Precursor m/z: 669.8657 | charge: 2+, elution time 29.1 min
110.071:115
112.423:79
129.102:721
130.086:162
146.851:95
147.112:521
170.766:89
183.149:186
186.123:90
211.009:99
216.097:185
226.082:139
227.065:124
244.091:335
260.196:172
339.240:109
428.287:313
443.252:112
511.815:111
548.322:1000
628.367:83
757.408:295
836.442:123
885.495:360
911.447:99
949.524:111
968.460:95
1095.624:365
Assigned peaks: 129.102 is y(1)-H2O+; 130.086 is y(1)-NH3+; 147.112 is y(1)+; 216.097 is a(2)+; 226.082 is b(2)-H2O+; 227.065 is b(2)-NH3+; 244.091 is b(2)+; 260.196 is y(2)+; 339.240 is int(PLK); 428.287 is y(4)+; 443.252 is y(8)++; 548.322 is y(10)++; 628.367 is y(6)+; 757.408 is y(7)+; 885.495 is y(8)+; 911.447 is b(8)+; 1095.624 is y(10)+
Possible sequences:
- NEPLKEEAPALK - 99%
PTMs: none | Error: -1.7 ppm | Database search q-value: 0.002 | Precursor neutral mass: 1337.717 Da | Stretches of unproven order: N1-E2, P3-L4, E7-A8, P9-A10

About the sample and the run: The proteins underwent trypsin digestion. These spectra were measured on Q Exactive.